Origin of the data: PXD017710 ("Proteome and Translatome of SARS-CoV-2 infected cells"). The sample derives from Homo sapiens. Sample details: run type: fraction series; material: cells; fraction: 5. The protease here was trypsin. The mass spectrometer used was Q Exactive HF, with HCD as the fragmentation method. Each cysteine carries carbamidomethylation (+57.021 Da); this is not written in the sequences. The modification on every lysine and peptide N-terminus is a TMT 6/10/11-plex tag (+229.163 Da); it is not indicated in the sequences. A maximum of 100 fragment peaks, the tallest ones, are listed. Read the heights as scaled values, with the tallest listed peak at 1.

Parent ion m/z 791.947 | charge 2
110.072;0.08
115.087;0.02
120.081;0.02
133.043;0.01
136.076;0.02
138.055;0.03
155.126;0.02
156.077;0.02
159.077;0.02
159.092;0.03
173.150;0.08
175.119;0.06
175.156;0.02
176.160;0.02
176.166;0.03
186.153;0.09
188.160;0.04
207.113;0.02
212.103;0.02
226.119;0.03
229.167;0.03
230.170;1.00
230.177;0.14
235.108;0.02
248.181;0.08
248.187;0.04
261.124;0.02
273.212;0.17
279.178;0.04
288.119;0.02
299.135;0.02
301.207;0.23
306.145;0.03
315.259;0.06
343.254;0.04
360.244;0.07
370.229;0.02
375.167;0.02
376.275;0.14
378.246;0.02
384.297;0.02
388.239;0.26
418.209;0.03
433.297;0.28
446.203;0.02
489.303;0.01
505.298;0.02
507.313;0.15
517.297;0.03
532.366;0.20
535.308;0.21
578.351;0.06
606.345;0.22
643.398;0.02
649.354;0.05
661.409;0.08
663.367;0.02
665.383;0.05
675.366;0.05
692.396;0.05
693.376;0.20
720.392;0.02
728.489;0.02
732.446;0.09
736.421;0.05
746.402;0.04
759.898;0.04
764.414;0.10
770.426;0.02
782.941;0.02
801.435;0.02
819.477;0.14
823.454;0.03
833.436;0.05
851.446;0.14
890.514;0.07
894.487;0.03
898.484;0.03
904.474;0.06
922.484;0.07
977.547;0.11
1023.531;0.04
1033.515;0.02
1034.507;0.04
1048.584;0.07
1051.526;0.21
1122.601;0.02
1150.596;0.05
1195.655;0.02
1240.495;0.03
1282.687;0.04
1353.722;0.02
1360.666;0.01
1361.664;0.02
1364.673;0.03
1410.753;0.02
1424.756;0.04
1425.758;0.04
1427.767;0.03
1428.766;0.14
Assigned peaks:
| m/z | ion |
|---|---|
| 376.275 | y1 +K |
| 433.297 | y2 +G |
| 532.366 | y3 +V |
| 661.409 | y4 +E |
| 732.446 | y5 +A |
| 819.477 | y6 +S |
| 890.514 | y7 +A |
| 977.547 | y8 +S |
| 1048.584 | y9 +A |
| 1195.655 | y10 +F |
| 1282.687 | y11 +S |
| 301.207 | b1 +A |
| 388.239 | b2 +S |
| 535.308 | b3 +F |
| 606.345 | b4 +A |
| 693.376 | b5 +S |
| 764.414 | b6 +A |
| 851.446 | b7 +S |
| 922.484 | b8 +A |
| 1051.526 | b9 +E |
| 1150.596 | b10 +V |
| 643.398 | y4-H2O |
| 370.229 | b2-H2O |
| 517.297 | b3-H2O |
| 675.366 | b5-H2O |
| 746.402 | b6-H2O |
| 833.436 | b7-H2O |
| 904.474 | b8-H2O |
| 1033.515 | b9-H2O |
| 273.212 | a1 |
| 360.244 | a2 |
| 507.313 | a3 |
| 578.351 | a4 |
| 665.383 | a5 |
| 736.421 | a6 |
| 823.454 | a7 |
| 894.487 | a8 |
| 1023.531 | a9 |
| 1122.601 | a10 |
| 782.941 | precursor-H2O^2+ |
| 159.077 | int. AS |
| 207.113 | int. SF-CO |
| 235.108 | int. SF |
| 288.119 | int. SAE |
| 306.145 | int. SFA |
| 120.081 | immonium F |
| 230.170 | whole tag |
Interpretation: ASFASASAEVGK
Probability: 0.99
Close rivals: none close
Modifications: only the fixed ones
Theoretical neutral mass: 1581.8768 Da
Backbone bonds with an ion: 11 of 11
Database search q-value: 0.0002
Protein: Ribosomal RNA-processing protein 8 (RRP8, O43159)
Protein positions: 79-90
Organism: Homo sapiens
Stretches of unproven order: none